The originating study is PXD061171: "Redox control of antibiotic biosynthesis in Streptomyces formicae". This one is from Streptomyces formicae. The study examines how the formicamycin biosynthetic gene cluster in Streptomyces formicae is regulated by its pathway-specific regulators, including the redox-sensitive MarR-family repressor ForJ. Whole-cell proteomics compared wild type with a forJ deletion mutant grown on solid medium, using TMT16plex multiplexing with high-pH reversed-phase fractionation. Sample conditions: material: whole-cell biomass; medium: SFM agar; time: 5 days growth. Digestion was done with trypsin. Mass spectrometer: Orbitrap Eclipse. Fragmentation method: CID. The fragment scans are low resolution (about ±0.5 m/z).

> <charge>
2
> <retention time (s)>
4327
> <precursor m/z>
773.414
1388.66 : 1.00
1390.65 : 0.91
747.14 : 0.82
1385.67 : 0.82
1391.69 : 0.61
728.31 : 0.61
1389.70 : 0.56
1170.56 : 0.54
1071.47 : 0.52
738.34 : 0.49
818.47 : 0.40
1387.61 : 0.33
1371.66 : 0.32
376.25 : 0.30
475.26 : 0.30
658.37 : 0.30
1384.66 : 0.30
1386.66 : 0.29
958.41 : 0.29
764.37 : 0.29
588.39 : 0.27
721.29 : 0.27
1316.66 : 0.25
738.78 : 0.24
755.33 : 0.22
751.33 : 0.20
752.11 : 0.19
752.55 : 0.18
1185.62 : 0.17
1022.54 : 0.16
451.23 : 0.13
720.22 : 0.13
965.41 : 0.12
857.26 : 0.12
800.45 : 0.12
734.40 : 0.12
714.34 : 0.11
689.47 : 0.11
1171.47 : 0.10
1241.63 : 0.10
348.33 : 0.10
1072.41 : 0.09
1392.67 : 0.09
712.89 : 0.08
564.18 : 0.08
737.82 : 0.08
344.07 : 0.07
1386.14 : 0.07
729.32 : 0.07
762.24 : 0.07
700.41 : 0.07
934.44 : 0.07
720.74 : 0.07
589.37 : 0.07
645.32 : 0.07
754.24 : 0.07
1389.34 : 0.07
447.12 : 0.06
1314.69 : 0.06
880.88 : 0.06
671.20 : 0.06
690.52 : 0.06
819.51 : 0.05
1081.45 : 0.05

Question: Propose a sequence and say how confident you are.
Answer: [+304.2071]-AVITEFGYGER (high)

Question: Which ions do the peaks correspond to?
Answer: 728.31 is y6, 1170.56 is y10, 1071.47 is y9, 818.47 is b5, 1371.66 is b10, 376.25 is b1, 475.26 is b2, 958.41 is y8, 764.37 is parent-H2O++, 588.39 is b3, 1185.62 is b8, 1022.54 is b7, 965.41 is b6, 857.26 is y7, 800.45 is b5-H2O, 689.47 is b4, 1171.47 is y10 13C, 348.33 is a1, 1072.41 is y9 13C, 564.18 is y5-NH3, 344.07 is y3-NH3, 729.32 is y6 13C, 589.37 is b3 13C, 690.52 is b4 13C, 819.51 is b5 13C

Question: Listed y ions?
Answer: y6, y7, y8, y9 and y10.